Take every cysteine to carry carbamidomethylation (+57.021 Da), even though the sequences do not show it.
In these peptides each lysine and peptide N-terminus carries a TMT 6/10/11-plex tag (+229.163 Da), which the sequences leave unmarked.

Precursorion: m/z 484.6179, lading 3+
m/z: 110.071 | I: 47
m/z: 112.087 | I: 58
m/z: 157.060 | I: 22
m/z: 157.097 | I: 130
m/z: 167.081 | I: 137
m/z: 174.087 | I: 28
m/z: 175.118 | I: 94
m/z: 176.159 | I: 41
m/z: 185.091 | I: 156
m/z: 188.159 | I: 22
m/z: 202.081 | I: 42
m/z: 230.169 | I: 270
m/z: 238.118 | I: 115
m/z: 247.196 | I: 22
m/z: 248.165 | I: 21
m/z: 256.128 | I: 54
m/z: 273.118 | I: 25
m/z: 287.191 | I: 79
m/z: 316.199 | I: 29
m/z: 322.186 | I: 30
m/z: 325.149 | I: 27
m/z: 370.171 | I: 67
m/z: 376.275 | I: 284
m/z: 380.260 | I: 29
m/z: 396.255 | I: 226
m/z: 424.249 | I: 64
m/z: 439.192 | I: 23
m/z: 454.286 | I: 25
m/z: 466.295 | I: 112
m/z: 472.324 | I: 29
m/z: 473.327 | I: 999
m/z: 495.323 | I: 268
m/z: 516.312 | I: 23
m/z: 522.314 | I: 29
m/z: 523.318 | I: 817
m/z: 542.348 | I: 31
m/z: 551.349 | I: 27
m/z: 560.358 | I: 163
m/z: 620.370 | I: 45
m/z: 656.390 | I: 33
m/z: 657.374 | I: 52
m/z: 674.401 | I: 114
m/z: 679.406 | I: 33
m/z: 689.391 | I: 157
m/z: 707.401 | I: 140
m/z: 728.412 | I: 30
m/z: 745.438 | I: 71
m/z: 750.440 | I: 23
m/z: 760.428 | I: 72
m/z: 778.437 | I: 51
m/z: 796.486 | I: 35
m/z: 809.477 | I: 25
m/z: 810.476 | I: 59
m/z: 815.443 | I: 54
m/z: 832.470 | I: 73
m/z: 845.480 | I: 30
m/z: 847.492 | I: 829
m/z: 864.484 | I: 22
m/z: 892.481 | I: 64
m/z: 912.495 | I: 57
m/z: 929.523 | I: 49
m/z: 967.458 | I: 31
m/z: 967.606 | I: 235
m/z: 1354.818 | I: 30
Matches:
1. GHVPSANSPK | 99%
Modifications: only the fixed ones | Calculated mass: 1450.8298 Da | Intensity explained: 73% | Cleavages seen: 9 of 9 | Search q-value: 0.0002 | Protein: non-specific serine/threonine protein kinase (NEMVEDRAFT_v1g121980, A7SKU3) | Stretches of unproven order: none
Peaks accounted for:
m/z: 110.071 | I: 47 (immonium H)
m/z: 112.087 | I: 58 (unknown)
m/z: 157.060 | I: 22 (unknown)
m/z: 157.097 | I: 130 (int(PS-CO))
m/z: 167.081 | I: 137 (int(PS-H2O))
m/z: 174.087 | I: 28 (int(NS-CO))
m/z: 175.118 | I: 94 (unknown)
m/z: 176.159 | I: 41 (unknown)
m/z: 185.091 | I: 156 (int(PS))
m/z: 188.159 | I: 22 (unknown)
m/z: 202.081 | I: 42 (int(NS))
m/z: 230.169 | I: 270 (intact tag)
m/z: 238.118 | I: 115 (int(PSA-H2O))
m/z: 247.196 | I: 22 (unknown)
m/z: 248.165 | I: 21 (unknown)
m/z: 256.128 | I: 54 (int(PSA))
m/z: 273.118 | I: 25 (int(SAN))
m/z: 287.191 | I: 79 (b1)
m/z: 316.199 | I: 29 (unknown)
m/z: 322.186 | I: 30 (unknown)
m/z: 325.149 | I: 27 (unknown)
m/z: 370.171 | I: 67 (int(PSAN))
m/z: 376.275 | I: 284 (y1)
m/z: 380.260 | I: 29 (unknown)
m/z: 396.255 | I: 226 (a2)
m/z: 424.249 | I: 64 (b2)
m/z: 439.192 | I: 23 (unknown)
m/z: 454.286 | I: 25 (unknown)
m/z: 466.295 | I: 112 (unknown)
m/z: 472.324 | I: 29 (unknown)
m/z: 473.327 | I: 999 (y2)
m/z: 495.323 | I: 268 (a3)
m/z: 516.312 | I: 23 (unknown)
m/z: 522.314 | I: 29 (unknown)
m/z: 523.318 | I: 817 (b3)
m/z: 542.348 | I: 31 (y3-H2O)
m/z: 551.349 | I: 27 (unknown)
m/z: 560.358 | I: 163 (y3)
m/z: 620.370 | I: 45 (b4)
m/z: 656.390 | I: 33 (y4-H2O)
m/z: 657.374 | I: 52 (y4-NH3)
m/z: 674.401 | I: 114 (y4)
m/z: 679.406 | I: 33 (a5)
m/z: 689.391 | I: 157 (b5-H2O)
m/z: 707.401 | I: 140 (b5)
m/z: 728.412 | I: 30 (y5-NH3)
m/z: 745.438 | I: 71 (y5)
m/z: 750.440 | I: 23 (a6)
m/z: 760.428 | I: 72 (b6-H2O)
m/z: 778.437 | I: 51 (b6)
m/z: 796.486 | I: 35 (unknown)
m/z: 809.477 | I: 25 (unknown)
m/z: 810.476 | I: 59 (unknown)
m/z: 815.443 | I: 54 (y6-NH3)
m/z: 832.470 | I: 73 (y6)
m/z: 845.480 | I: 30 (unknown)
m/z: 847.492 | I: 829 (unknown)
m/z: 864.484 | I: 22 (a7)
m/z: 892.481 | I: 64 (b7)
m/z: 912.495 | I: 57 (y7-NH3)
m/z: 929.523 | I: 49 (y7)
m/z: 967.458 | I: 31 (unknown)
m/z: 967.606 | I: 235 (unknown)
m/z: 1354.818 | I: 30 (unknown)

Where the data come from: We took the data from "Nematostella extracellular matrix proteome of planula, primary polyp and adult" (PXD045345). Organism: Nematostella vectensis. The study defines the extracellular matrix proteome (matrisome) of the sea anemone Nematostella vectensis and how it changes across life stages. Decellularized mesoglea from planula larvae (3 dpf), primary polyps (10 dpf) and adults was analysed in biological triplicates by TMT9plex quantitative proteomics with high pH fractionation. Sample details: material: decellularized mesoglea (extracellular matrix). The digest was prepared with trypsin. The mass spectrometer was Q Exactive.